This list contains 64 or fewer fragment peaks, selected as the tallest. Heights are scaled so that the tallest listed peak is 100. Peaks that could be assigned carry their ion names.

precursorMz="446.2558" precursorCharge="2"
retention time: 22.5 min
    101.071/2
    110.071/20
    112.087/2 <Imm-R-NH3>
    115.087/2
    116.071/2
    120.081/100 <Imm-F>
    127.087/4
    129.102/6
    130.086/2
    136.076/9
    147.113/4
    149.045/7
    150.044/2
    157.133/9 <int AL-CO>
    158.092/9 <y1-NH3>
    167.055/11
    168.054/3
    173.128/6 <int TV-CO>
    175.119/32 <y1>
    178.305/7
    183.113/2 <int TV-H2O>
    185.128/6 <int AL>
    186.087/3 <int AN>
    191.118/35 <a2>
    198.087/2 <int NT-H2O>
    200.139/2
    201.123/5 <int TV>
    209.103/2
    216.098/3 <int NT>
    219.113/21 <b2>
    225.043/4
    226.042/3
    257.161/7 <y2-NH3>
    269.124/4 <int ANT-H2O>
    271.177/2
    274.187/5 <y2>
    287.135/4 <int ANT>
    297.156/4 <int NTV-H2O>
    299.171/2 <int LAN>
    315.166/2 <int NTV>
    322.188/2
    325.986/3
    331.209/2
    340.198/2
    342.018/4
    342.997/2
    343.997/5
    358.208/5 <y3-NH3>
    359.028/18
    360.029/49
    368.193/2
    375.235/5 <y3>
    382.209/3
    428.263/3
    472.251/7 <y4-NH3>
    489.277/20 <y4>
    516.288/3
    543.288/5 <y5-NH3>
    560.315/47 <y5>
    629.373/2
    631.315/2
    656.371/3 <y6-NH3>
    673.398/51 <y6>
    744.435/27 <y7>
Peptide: FALANTVR (confidence 99%)
Mods: none
Mass error: -0.4 ppm
Explained intensity: 69%
Backbone bonds with an ion: 7 of 7
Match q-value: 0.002
Organism: Scylla paramamosain
Precursor neutral mass: 890.497 Da
Order not fixed by the main ion series: none

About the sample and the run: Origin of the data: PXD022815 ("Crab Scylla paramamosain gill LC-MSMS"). Species: Scylla paramamosain. Proteolysis: trypsin. The instrument in this experiment was Orbitrap Fusion Lumos; ions were fragmented by HCD.